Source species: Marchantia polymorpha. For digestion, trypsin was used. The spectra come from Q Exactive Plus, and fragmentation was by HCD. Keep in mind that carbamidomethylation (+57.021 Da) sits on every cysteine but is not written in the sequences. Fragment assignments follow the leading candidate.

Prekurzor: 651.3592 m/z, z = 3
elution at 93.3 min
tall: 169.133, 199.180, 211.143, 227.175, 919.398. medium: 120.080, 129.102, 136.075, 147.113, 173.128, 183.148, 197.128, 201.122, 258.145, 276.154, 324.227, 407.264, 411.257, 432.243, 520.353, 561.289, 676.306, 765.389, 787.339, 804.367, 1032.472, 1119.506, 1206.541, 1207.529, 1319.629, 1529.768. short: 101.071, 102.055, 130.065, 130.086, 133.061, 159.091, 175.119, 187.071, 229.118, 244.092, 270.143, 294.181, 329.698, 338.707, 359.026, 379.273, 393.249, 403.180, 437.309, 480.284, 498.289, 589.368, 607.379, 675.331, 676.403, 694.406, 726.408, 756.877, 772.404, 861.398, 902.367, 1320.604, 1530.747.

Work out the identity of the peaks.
{"147.11": "y1 +K", "276.15": "y2 +E", "432.24": "y4 +GV", "561.29": "y5 +E", "676.31": "y6 +D", "804.37": "y7 +Q", "919.40": "y8 +D", "1032.47": "y9 +L", "1119.51": "y10 +S", "1206.54": "y11 +S", "1319.63": "y12 +L", "1529.77": "y14 +PL", "765.39": "y14^2+", "227.18": "b2 +LI", "324.23": "b3 +P", "520.35": "b5 +VP", "129.10": "y1-18", "130.09": "y1-17", "258.15": "y2-18", "787.34": "y7-17", "902.37": "y8-17", "756.88": "y14-17^2+", "199.18": "a2", "169.13": "internal PV-28", "173.13": "internal LS-28", "183.15": "internal IP-28", "187.07": "internal EG", "197.13": "internal PV", "201.12": "internal LS", "211.14": "internal IP", "229.12": "internal LD", "244.09": "internal DQ", "294.18": "internal PVP", "403.18": "internal SSLD", "407.26": "internal IPVP", "411.26": "internal PLLS", "498.29": "internal PLLSS", "607.38": "internal PVPLLS", "101.07": "imm Q", "102.06": "imm E"}

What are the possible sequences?
LIPVPLLSSLDQDEGVEK (confident, 99%)

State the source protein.
DnaJ homologue subfamily C GRV2/DNAJC13 N-terminal domain-containing protein (AXG93_857s1430, A0A176WCD4), residues 1500 to 1517; it is shared, with other genes numbering 1.